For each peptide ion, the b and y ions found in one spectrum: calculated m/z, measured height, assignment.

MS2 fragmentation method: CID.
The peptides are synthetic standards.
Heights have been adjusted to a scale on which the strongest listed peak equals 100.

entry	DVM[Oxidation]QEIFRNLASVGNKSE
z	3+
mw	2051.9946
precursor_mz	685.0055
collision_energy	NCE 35
235.09 = 3 (y2); 362.14 = 1 (b3);
363.19 = 2 (y3); 396.20 = 2 (y8++);
452.74 = 1 (y9++); 477.23 = 7 (y4);
490.20 = 1 (b4); 509.76 = 2 (y10++);
518.25 = 6 (b8++); 534.25 = 56 (y5);
575.27 = 18 (b9++); 587.81 = 6 (y11++);
619.24 = 14 (b5); 631.81 = 30 (b10++);
633.32 = 20 (y6); 661.35 = 12 (y12++);
667.33 = 100 (b11++); 710.85 = 23 (b12++);
717.89 = 2 (y13++); 720.35 = 34 (y7);
732.32 = 4 (b6); 760.38 = 12 (b13++);
782.41 = 3 (y14++); 788.89 = 10 (b14++);
791.39 = 18 (y8); 845.91 = 3 (b15++);
846.44 = 7 (y15++); 879.39 = 3 (b7);
904.47 = 4 (y9); 909.96 = 7 (b16++);
919.96 = 9 (y16++); 953.48 = 57 (b17++);
1018.52 = 1 (y10); 1035.49 = 1 (b8);
1149.54 = 2 (b9); 1262.62 = 2 (b10);
1333.66 = 2 (b11); 1519.76 = 2 (b13)

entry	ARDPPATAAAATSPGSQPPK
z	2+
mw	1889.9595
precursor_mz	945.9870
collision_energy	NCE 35
341.22 = 34 (y3); 343.17 = 30 (b3);
469.28 = 1 (y4); 520.77 = 2 (y11++);
556.31 = 1 (y5); 608.32 = 2 (b6);
613.33 = 2 (y6); 642.33 = 1 (y14++);
677.85 = 1 (y15++); 709.36 = 3 (b7);
710.38 = 24 (y7); 711.85 = 8 (b16++);
726.38 = 2 (y16++); 774.90 = 12 (y17++);
775.88 = 8 (b17++); 780.40 = 9 (b8);
797.42 = 13 (y8); 824.41 = 5 (b18++);
832.42 = 4 (y18++); 851.44 = 9 (b9);
872.93 = 2 (b19++); 898.46 = 10 (y9);
910.47 = 5 (y19++); 922.47 = 14 (b10);
969.50 = 7 (y10); 993.51 = 12 (b11);
1040.54 = 7 (y11); 1094.56 = 15 (b12);
1111.57 = 6 (y12); 1181.59 = 29 (b13);
1182.61 = 17 (y13); 1278.64 = 1 (b14);
1283.66 = 3 (y14); 1335.67 = 3 (b15);
1354.70 = 2 (y15); 1422.70 = 10 (b16);
1548.80 = 70 (y17); 1550.76 = 100 (b17);
1663.83 = 4 (y18)

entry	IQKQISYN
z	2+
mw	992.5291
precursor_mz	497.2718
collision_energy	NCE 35
242.15 = 27 (b2); 296.12 = 13 (y2);
370.24 = 6 (b3); 383.16 = 20 (y3);
431.25 = 18 (b7++); 440.73 = 15 (y7++);
611.39 = 39 (b5); 624.30 = 10 (y5);
698.42 = 14 (b6); 752.39 = 100 (y6);
861.48 = 24 (b7); 880.45 = 8 (y7)

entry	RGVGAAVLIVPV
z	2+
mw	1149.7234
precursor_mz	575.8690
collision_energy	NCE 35
215.14 = 45 (y2); 314.21 = 9 (y3);
362.73 = 2 (b8++); 419.27 = 22 (b9++);
441.26 = 1 (b5); 468.80 = 38 (b10++);
512.29 = 2 (b6); 517.33 = 11 (b11++);
540.38 = 4 (y5); 611.36 = 5 (b7);
724.45 = 4 (b8); 837.53 = 24 (b9);
838.54 = 9 (y9); 936.60 = 100 (b10);
937.61 = 47 (y10)

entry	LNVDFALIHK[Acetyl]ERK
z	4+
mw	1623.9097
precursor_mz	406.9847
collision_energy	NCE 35
228.13 = 12 (b2); 284.84 = 2 (y6+++);
327.20 = 2 (b3); 370.21 = 6 (y5++);
395.24 = 8 (y9+++); 426.76 = 42 (y6++);
433.58 = 12 (y10+++); 442.23 = 8 (b4);
466.60 = 58 (y11+++); 483.30 = 100 (y7++);
493.61 = 5 (b12+++); 504.62 = 17 (y12+++);
512.28 = 1 (b9++); 518.82 = 39 (y8++);
589.30 = 17 (b5); 592.35 = 16 (y9++);
649.86 = 17 (y10++); 660.34 = 7 (b6);
699.40 = 1 (y11++)

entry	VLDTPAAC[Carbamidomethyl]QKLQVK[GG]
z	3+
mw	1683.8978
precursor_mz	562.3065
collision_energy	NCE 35
213.16 = 7 (b2); 261.16 = 4 (y1);
328.19 = 2 (b3); 360.22 = 2 (y2);
429.23 = 4 (b4); 509.28 = 1 (y7++);
542.78 = 6 (b10++); 544.80 = 1 (y8++);
628.84 = 15 (y10++); 663.35 = 1 (b12++);
679.37 = 7 (y11++); 712.88 = 2 (b13++);
729.46 = 1 (y5); 736.88 = 100 (y12++);
793.42 = 9 (y13++)

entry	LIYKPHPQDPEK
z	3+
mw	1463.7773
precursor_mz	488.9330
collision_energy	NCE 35
227.18 = 6 (b2); 357.18 = 9 (y6++);
373.21 = 43 (y3); 474.23 = 3 (y8++);
538.28 = 2 (y9++); 546.80 = 100 (b9++);
619.81 = 45 (y10++); 659.84 = 12 (b11++);
676.35 = 3 (y11++); 713.35 = 3 (y6);
752.45 = 8 (b6); 947.46 = 3 (y8)

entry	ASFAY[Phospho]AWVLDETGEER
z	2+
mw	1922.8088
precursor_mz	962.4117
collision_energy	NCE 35
304.16 = 2 (y2); 377.18 = 3 (b4);
433.20 = 3 (y3); 490.23 = 9 (y4);
591.27 = 14 (y5); 620.21 = 9 (b5);
691.25 = 15 (b6); 720.32 = 19 (y6);
774.32 = 5 (y12++); 809.84 = 8 (y13++);
835.34 = 60 (y7); 877.33 = 35 (b7);
883.38 = 8 (y14++); 926.89 = 6 (y15++);
948.43 = 100 (y8); 976.40 = 28 (b8);
1047.50 = 62 (y9); 1089.48 = 33 (b9);
1204.51 = 11 (b10); 1233.57 = 42 (y10);
1304.61 = 25 (y11); 1333.55 = 10 (b11);
1434.60 = 6 (b12); 1491.62 = 2 (b13);
1547.64 = 8 (y12); 1618.68 = 2 (y13);
1620.66 = 3 (b14); 1749.70 = 3 (b15)

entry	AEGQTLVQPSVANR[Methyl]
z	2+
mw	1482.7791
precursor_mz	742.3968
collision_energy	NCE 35
303.18 = 1 (y2); 374.21 = 7 (y3);
386.17 = 4 (b4); 442.75 = 1 (y8++);
473.28 = 2 (y4); 487.21 = 4 (b5);
499.29 = 2 (y9++); 560.32 = 2 (y5);
600.30 = 17 (b6); 642.36 = 10 (y12++);
657.37 = 100 (y6); 699.37 = 28 (b7);
706.88 = 2 (y13++); 785.43 = 68 (y7);
827.43 = 41 (b8); 884.49 = 55 (y8);
924.48 = 6 (b9); 997.58 = 13 (y9);
1011.51 = 2 (b10); 1098.63 = 14 (y10);
1110.58 = 6 (b11); 1181.62 = 2 (b12);
1295.66 = 2 (b13)

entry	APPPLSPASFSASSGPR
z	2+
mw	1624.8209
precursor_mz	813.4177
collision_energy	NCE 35
476.29 = 1 (b5); 563.32 = 3 (b6);
680.85 = 1 (y14++); 729.37 = 100 (y15++);
731.41 = 1 (b8); 777.90 = 24 (y16++);
895.43 = 1 (y9); 1063.52 = 17 (y11);
1150.55 = 4 (y12); 1360.69 = 6 (y14);
1457.74 = 16 (y15)

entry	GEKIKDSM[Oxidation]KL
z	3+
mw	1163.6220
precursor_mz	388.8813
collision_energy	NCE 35
132.10 = 4 (y1); 187.07 = 10 (b2);
260.20 = 2 (y2); 278.68 = 6 (b5++);
305.15 = 4 (y5++); 315.17 = 6 (b3);
336.19 = 35 (b6++); 369.20 = 12 (y6++);
379.71 = 29 (b7++); 407.23 = 6 (y3);
425.74 = 31 (y7++); 428.25 = 10 (b4);
453.22 = 4 (b8++); 489.79 = 100 (y8++);
494.26 = 35 (y4); 517.27 = 52 (b9++);
554.31 = 4 (y9++); 556.35 = 6 (b5);
609.29 = 15 (y5)

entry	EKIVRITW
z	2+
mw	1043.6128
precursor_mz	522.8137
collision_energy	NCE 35
205.10 = 58 (y1); 258.14 = 11 (b2);
306.14 = 26 (y2); 371.23 = 26 (b3);
419.23 = 5 (y3); 420.77 = 16 (b7++);
458.29 = 32 (y7++); 470.30 = 21 (b4);
575.33 = 37 (y4); 674.40 = 68 (y5);
739.48 = 11 (b6); 787.48 = 100 (y6);
840.53 = 21 (b7)

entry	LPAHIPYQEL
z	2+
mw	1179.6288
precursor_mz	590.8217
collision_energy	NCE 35
261.14 = 4 (y2); 389.20 = 4 (y3);
419.24 = 4 (b4); 450.23 = 1 (y7++);
460.75 = 13 (b8++); 525.27 = 100 (b9++);
532.32 = 30 (b5); 534.28 = 14 (y9++);
552.27 = 2 (y4); 629.38 = 1 (b6);
649.32 = 25 (y5); 762.40 = 2 (y6);
792.44 = 6 (b7); 899.46 = 2 (y7);
920.50 = 21 (b8); 1049.54 = 6 (b9)

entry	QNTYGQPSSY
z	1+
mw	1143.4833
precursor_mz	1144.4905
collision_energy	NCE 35
344.16 = 2 (b3); 356.15 = 2 (y3);
453.20 = 100 (y4); 507.22 = 4 (b4);
564.24 = 14 (b5); 581.26 = 15 (y5);
638.28 = 14 (y6); 692.30 = 70 (b6);
789.35 = 3 (b7); 801.34 = 20 (y7);
876.38 = 11 (b8); 902.39 = 28 (y8);
963.42 = 29 (b9); 1016.43 = 3 (y9)